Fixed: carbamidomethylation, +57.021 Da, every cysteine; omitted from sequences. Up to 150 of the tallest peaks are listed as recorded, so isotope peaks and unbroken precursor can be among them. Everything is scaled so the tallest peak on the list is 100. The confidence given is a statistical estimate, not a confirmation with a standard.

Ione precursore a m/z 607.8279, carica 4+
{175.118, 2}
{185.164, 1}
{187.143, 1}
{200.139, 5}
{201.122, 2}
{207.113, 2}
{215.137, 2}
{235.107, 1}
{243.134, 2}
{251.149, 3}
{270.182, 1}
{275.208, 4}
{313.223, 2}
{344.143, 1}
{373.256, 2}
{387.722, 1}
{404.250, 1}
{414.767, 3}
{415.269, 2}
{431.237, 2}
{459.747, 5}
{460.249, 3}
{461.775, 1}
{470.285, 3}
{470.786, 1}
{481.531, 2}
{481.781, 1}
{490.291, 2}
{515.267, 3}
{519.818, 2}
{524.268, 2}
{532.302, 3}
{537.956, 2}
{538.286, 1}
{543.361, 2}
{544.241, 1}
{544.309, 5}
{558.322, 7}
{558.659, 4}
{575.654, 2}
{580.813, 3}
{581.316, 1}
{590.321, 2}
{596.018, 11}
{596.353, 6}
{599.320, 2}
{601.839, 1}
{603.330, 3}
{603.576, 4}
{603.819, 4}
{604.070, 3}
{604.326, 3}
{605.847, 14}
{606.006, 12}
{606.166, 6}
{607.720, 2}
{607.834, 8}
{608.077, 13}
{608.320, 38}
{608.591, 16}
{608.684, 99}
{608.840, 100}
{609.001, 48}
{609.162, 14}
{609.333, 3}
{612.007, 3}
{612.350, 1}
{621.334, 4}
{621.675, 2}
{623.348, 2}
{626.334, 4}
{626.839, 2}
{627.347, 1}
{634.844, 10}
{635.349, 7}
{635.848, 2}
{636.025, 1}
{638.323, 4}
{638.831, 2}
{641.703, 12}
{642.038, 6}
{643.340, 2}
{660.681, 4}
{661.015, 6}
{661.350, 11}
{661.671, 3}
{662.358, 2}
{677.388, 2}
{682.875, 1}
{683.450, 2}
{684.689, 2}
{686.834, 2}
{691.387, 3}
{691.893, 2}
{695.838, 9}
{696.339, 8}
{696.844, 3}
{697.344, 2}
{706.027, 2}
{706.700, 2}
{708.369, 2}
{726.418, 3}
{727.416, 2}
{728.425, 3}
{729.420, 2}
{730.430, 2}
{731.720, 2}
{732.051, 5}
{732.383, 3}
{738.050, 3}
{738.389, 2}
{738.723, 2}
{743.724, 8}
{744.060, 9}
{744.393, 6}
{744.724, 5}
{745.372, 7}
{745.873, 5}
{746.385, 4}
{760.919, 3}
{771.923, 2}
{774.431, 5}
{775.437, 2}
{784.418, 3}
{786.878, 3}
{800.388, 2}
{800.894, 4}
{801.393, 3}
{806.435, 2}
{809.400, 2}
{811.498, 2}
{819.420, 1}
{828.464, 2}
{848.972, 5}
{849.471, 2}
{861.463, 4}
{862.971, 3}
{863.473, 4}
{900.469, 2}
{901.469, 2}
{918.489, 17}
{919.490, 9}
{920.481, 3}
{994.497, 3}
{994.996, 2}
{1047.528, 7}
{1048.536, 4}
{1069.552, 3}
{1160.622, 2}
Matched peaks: 275.21 (y2), 404.25 (y3), 661.35 (y5), 774.43 (y6), 387.72 (y6 2+), 861.46 (y7), 431.24 (y7 2+), 918.49 (y8), 459.75 (y8 2+), 1047.53 (y9), 524.27 (y9 2+), 1160.62 (y10), 580.81 (y10 2+), 638.32 (y11 2+), 695.84 (y12 2+), 745.37 (y13 2+), 809.40 (y14 2+), 994.50 (y17 2+), 706.03 (y18 3+), 743.72 (y19 3+), 200.14 (b2), 313.22 (b3), 683.45 (b6), 811.50 (b7), 470.29 (b8 2+), 519.82 (b9 2+), 634.84 (b11 2+), 691.39 (b12 2+), 784.42 (b14 2+), 643.34 (y5-H2O), 900.47 (y8-H2O), 515.27 (y9-H2O 2+), 686.83 (y12-H2O 2+), 800.39 (y14-H2O 2+), 800.89 (y14-NH3 2+), 461.78 (b8-NH3 2+), 626.33 (b11-NH3 2+), 682.88 (b12-NH3 2+), 819.42 (b15-NH3 2+), 603.33 (parent-H2O 4+), 603.58 (parent-NH3 4+), 201.12 (int(SL)), 215.14 (int(LE-CO)), 243.13 (int(LE)), 344.14 (int(DDL)), 460.25 (y8 2+ 13C), 470.79 (b8 2+ 13C), 581.32 (y10 2+ 13C), 626.84 (b11-NH3 2+ 13C), 635.35 (b11 2+ 13C), 635.85 (b11 2+ 13C2), 662.36 (y5 13C), 691.89 (b12 2+ 13C), 696.34 (y12 2+ 13C), 696.84 (y12 2+ 13C2), 697.34 (y12 2+ 13C3), 744.06 (y19 3+ 13C), 744.39 (y19 3+ 13C2), 744.72 (y19 3+ 13C3), 745.87 (y13 2+ 13C), 775.44 (y6 13C), 801.39 (y14-NH3 2+ 13C), 901.47 (y8-H2O 13C), 919.49 (y8 13C), 995.00 (y17 2+ 13C), 1048.54 (y9 13C)
Match: AKIKLEQQVDDLEGSLEQEKK (99%)
PTMs: none | Chemical formula: C104H178N28O38 | Bonds covered: 16 of 20 | Measured neutral mass: 2427.282 Da | Stretches of unproven order: A1-K2, L5-E6, E17-Q18

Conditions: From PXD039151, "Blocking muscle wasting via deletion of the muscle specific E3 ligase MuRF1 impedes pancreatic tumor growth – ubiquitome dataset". In terms of species, the sample is from Mus musculus. Tibialis anterior muscles pooled per group (3-6 mice), proteins extracted and trypsin digested, diGly (K-ε-GG) peptides enriched with the PTMScan Ubiquitin Remnant Motif kit, LC-MS/MS on Orbitrap Fusion Lumos. Protease: trypsin. Spectra were recorded on Orbitrap Fusion Lumos using HCD fragmentation.